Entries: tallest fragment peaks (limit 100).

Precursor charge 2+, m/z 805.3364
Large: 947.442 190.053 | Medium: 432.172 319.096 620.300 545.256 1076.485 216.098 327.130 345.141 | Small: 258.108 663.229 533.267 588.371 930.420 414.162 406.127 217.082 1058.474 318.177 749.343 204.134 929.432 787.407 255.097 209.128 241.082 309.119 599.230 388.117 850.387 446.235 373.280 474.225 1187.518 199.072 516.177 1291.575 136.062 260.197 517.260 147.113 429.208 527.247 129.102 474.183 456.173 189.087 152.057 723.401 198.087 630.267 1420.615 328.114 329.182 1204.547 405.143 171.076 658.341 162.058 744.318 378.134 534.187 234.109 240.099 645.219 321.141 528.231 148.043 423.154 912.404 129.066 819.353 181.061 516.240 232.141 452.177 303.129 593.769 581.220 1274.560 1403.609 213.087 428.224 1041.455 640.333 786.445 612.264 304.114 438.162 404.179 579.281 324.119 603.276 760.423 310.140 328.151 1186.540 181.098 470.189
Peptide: [+42.0106]-M[+15.9949]ESQEPTESSQNGK
Confidence: very high
Modifications: acetylation on the N-terminus and oxidation on M1 | Monoisotopic mass: 1608.6573 Da | Matched intensity: 74% | Backbone bonds with an ion: 13 of 13 | From protein: ADP-sugar pyrophosphatase (NUDT5, Q9UKK9) | Neutral mass: 1608.658 Da | Order not fixed by the main ion series: none
Explained peaks:
y(1)-H2O+	129.102
y(1)+	147.113
a(1)+	162.058
internal ES-CO	189.087
b(1)+	190.053
internal SQ-H2O	198.087
internal ES-H2O	199.072
y(2)+	204.134
internal SQ	216.098
internal ES	217.082
internal QE-H2O	240.099
b(2)-CH4SO+	255.097
internal QE	258.108
internal SSQ	303.129
internal ESS	304.114
internal EPT-H2O	310.140
y(3)+	318.177
b(2)+	319.096
internal ESQ-H2O	327.130
internal EPT	328.151
internal ESQ	345.141
a(3)+	378.134
b(3)-H2O+	388.117
b(3)+	406.127
y(4)-H2O+	428.224
y(4)-NH3+	429.208
internal ESSQ	432.172
y(4)+	446.235
b(4)-CH4SO+	470.189
internal ESQE	474.183
y(9)++	474.225
b(4)-H2O+	516.177
y(5)-NH3+	516.240
y(5)+	533.267
b(4)+	534.187
y(11)-H2O++	593.769
b(5)-CH4SO+	599.230
y(6)-NH3+	603.276
y(6)+	620.300
b(5)-H2O+	645.219
b(5)+	663.229
y(7)+	749.343
y(8)+	850.387
y(9)-H2O+	929.432
y(9)-NH3+	930.420
y(9)+	947.442
y(10)-H2O+	1058.474
y(10)+	1076.485
y(11)-H2O+	1186.540
y(11)-NH3+	1187.518
y(11)+	1204.547
y(12)-NH3+	1274.560
y(12)+	1291.575
y(13)+	1420.615

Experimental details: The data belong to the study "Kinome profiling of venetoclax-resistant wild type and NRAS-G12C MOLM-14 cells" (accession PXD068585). Species of origin: Homo sapiens. The sample: strain: MOLM-14; material: cells; genotype: NRAS G12C; extract: multiplexed kinase inhibitor bead enrichment. The digesting enzyme was trypsin. Instrument: Q Exactive HF, HCD.